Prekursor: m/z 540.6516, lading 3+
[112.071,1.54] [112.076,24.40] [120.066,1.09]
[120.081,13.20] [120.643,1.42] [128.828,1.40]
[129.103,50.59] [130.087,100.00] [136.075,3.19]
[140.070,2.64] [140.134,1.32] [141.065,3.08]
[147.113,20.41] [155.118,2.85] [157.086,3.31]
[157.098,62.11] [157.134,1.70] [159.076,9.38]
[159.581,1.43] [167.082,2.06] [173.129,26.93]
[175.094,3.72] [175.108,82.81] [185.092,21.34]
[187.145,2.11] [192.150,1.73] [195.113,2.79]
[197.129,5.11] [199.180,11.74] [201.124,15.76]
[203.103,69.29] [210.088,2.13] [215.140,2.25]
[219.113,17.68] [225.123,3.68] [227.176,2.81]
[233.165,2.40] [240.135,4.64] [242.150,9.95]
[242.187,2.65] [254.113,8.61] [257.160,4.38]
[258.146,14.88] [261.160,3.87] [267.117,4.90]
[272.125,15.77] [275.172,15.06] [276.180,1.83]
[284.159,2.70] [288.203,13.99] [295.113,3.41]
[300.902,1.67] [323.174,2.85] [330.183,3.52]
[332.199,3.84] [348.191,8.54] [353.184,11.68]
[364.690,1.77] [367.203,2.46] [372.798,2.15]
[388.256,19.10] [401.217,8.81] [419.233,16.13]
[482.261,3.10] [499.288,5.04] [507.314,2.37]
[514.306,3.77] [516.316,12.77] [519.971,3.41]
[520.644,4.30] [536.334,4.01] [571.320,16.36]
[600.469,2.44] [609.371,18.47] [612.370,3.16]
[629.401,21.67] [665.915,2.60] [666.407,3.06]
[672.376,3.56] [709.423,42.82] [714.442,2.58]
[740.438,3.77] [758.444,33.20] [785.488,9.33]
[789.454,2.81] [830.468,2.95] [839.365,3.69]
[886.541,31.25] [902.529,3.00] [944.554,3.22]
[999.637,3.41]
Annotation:
147.113	y1
275.172	y2
388.256	y3
516.316	y4
629.401	y5
758.444	y6
886.541	y7
609.371	y10²⁺
665.915	y11²⁺
709.423	y12²⁺
203.103	b2
129.103	y1-H2O
130.087	y1-NH3
257.160	y2-H2O
258.146	y2-NH3
499.288	y4-NH3
612.370	y5-NH3
740.438	y6-H2O
185.092	b2-H2O
272.125	b3-H2O
175.108	a2
173.129	internal SI-CO
201.124	internal SI
219.113	internal FA
233.165	internal IF-CO
242.150	internal IQ
242.187	internal LK
261.160	internal IF
330.183	internal SIF-H2O
332.199	internal IFA
348.191	internal SIF
419.233	internal SIFA
120.081	imm(F)
Shortlist:
1) TTSIFALKEIQLQK (confidence 99%)
Chemical formula: C74H126N18O22
Theoretical neutral mass: 1618.9294 Da
Error: +2.2 ppm
Matched intensity: 70%
Neutral mass: 1618.933 Da

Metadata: Organism(s): Homo sapiens. The fragments were produced by HCD.